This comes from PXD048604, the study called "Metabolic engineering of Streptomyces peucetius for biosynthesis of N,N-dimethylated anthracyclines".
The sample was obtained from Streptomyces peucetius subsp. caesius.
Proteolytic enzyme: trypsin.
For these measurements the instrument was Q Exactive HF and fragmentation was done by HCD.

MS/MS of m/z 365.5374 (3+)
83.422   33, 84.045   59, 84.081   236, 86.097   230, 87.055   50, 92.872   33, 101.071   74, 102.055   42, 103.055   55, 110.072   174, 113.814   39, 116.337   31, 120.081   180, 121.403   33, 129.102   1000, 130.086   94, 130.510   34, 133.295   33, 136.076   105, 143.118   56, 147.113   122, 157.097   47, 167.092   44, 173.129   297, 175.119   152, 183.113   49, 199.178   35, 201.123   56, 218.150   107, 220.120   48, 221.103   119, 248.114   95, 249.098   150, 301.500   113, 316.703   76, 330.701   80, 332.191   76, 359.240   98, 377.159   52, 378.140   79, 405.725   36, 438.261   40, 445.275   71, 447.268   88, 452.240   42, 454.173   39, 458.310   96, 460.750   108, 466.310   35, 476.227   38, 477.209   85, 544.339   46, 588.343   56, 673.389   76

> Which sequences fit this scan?
* GVQHEVLNAK, 0.99

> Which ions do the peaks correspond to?
129.102 is a2; 84.081 is imm(K-NH3); 86.097 is imm(L/I); 110.072 is imm(H); 147.113 is y1; 460.750 is y8-H2O^2; 218.150 is y2; 130.086 is y1-NH3; 332.191 is y3; 673.389 is y6; 101.071 is imm(Q); 445.275 is y4; 84.045 is imm(E-H2O); 201.123 is y2-NH3; 87.055 is imm(N); 157.097 is b2; 544.339 is y5; 102.055 is imm(E); 405.725 is y7^2

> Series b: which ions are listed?
b2.